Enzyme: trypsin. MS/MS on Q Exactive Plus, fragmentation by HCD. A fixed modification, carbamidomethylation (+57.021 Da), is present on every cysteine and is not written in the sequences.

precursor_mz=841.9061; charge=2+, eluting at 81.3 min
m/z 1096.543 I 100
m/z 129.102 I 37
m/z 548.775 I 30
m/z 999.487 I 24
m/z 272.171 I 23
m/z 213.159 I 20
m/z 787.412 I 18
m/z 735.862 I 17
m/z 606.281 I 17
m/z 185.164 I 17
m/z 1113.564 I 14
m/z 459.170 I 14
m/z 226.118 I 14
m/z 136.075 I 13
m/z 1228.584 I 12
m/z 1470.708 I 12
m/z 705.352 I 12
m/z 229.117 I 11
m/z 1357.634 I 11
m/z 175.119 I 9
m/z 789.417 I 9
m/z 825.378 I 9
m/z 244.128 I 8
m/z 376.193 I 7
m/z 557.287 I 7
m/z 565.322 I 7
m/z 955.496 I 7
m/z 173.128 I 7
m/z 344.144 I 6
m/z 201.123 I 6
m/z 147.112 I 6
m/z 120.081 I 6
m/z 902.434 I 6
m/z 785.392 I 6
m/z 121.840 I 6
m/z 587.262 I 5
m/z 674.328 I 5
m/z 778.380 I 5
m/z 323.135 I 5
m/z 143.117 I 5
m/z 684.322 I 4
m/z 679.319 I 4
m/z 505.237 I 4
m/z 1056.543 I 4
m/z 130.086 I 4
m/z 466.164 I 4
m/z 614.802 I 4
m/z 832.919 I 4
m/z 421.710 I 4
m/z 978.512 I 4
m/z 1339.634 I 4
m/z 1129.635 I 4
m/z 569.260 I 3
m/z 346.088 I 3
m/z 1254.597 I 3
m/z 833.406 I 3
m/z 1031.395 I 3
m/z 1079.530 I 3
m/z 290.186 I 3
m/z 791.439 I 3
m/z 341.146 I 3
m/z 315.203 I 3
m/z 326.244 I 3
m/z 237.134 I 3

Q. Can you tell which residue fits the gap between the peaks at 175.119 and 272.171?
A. The residue mass of proline (P) is 97.053, which matches the gap of 97.052.

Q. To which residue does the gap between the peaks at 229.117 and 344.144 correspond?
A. Observed difference: 115.027. Matching residue: aspartate (D). Residue mass: 115.027.

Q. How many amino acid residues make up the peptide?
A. Peptide length = 14 residues.

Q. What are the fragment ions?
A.
175.119  y(1)
272.171  y(2)
674.328  y(5)
787.412  y(6)
902.434  y(7)
999.487  y(8)
1096.543  y(9)
548.775  y(9)++
229.117  b(2)
344.144  b(3)
459.170  b(4)
587.262  b(5)
684.322  b(6)
569.260  b(5)-H2O
201.123  a(2)
244.128  internal DK
346.088  internal DDD

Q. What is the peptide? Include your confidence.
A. LDDDKPPDICLEPR
Reliability: 99%